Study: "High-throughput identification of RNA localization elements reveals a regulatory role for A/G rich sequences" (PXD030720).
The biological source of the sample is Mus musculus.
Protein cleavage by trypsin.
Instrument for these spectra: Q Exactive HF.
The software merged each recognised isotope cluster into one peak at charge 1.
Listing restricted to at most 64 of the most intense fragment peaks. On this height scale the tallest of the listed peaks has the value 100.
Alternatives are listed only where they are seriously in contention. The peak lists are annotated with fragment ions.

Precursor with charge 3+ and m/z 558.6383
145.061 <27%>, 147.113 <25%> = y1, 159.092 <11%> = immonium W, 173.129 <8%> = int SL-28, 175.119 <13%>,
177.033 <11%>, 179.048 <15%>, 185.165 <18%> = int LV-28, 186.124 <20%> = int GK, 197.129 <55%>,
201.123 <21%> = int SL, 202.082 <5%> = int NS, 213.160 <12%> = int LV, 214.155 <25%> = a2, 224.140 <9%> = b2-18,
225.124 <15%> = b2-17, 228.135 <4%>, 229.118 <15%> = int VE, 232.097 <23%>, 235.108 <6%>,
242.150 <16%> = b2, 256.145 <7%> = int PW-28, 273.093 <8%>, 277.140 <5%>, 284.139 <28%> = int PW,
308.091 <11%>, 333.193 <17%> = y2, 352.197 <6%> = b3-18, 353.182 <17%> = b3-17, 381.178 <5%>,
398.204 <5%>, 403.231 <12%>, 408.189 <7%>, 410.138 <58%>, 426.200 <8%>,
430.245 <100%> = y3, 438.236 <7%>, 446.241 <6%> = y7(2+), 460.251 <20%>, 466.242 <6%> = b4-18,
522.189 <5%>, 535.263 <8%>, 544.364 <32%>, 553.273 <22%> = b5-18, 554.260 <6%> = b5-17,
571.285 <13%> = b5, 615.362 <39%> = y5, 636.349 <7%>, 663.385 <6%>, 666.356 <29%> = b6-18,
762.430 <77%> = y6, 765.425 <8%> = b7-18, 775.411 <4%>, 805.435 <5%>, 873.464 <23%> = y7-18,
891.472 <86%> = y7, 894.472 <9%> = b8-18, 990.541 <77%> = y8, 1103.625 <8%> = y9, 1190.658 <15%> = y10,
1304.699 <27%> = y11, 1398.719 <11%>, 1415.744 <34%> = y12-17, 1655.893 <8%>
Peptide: QLQNSLVEFGKPWK [secure, 99%]
Elemental formula: C78H120N20O21
Calculated monoisotopic mass: 1672.8937 Da
Protein's organism: Mus musculus